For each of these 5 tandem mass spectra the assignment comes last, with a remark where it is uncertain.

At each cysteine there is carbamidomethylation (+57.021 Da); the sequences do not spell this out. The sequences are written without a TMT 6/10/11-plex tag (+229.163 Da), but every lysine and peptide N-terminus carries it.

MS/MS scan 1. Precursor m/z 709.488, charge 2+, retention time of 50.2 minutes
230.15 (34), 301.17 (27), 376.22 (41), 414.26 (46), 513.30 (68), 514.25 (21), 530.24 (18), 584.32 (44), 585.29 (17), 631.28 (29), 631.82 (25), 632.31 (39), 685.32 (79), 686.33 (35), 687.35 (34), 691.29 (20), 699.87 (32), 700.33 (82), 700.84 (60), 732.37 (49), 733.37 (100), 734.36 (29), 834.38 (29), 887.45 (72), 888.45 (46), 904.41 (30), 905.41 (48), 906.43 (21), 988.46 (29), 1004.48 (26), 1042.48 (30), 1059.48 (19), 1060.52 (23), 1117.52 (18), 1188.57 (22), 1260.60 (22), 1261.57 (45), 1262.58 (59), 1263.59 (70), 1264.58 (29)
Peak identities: 376.22 y1; 733.37 y2; 834.38 y3; 1004.48 y5; 1117.52 y6; 301.17 b1; 414.26 b2; 584.32 b4; 685.32 b5; 1042.48 b6; 700.33 precursor-H2O^2; 585.29 b4+i; 686.33 b5+i; 734.36 y2+i
Possible peptides:
- ALLGTKK (prob. 40%)
- IGLATKK (prob. 10%)

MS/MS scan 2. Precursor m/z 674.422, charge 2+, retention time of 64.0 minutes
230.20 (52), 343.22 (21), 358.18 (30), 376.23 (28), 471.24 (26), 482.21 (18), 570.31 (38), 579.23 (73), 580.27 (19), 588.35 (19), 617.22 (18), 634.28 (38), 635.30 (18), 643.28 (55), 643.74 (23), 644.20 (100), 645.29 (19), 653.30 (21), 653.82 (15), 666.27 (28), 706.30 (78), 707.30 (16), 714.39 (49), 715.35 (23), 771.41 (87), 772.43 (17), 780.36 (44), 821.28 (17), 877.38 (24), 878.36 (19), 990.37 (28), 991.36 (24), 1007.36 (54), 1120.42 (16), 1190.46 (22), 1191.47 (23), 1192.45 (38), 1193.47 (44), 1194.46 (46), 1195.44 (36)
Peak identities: 376.23 y1; 714.39 y4; 877.38 y5; 358.18 b1; 471.24 b2; 634.28 b3; 617.22 b3-NH3 or y3; 635.30 b3+i; 715.35 y4+i
Possible peptides:
- QIYPQLK (prob. 75%)

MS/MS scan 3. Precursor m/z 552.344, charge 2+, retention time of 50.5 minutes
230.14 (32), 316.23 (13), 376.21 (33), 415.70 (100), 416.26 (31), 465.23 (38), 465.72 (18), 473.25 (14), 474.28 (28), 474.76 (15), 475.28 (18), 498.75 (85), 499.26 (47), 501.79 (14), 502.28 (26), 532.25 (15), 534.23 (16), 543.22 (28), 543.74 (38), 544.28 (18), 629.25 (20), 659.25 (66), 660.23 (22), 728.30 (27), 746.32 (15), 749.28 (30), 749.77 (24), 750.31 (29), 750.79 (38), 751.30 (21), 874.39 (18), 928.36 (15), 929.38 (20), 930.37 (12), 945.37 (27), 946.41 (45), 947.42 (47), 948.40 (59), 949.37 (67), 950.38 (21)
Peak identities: -
Possible peptides: no confident match

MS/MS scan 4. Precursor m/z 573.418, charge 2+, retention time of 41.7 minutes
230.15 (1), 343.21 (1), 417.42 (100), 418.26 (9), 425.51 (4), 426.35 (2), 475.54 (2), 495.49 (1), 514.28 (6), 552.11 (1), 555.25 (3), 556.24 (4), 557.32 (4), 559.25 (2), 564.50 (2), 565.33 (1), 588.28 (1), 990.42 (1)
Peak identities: -
Possible peptides: no confident match

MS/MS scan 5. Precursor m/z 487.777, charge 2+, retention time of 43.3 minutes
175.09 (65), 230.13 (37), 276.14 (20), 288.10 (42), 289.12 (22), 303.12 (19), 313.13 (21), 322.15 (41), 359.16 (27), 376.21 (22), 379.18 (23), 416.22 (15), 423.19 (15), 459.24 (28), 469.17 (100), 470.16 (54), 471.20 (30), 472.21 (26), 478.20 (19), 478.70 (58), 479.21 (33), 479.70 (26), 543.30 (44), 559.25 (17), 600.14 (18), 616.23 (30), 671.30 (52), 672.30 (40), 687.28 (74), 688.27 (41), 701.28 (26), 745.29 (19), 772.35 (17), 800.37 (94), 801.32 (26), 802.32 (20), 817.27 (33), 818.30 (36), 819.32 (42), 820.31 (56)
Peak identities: 175.09 y1; 288.10 y2; 472.21 y4; 559.25 y5; 616.23 y6; 359.16 b1; 416.22 b2; 600.14 b4; 687.28 b5; 800.37 b6; 772.35 a6; 478.70 precursor-H2O^2; 688.27 b5+i; 801.32 b6+i
Possible peptides:
- EGSPSLR (prob. 75%)

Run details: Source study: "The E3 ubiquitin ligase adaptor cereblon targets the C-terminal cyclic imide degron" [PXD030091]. Species in the dataset: Homo sapiens and Bos taurus. Experimental condition: strain: MM.1S; material: cells. The proteins were cleaved with trypsin. Acquisition: CID on Orbitrap Fusion Lumos. Fragment masses are of low resolution, good to about 0.5 m/z.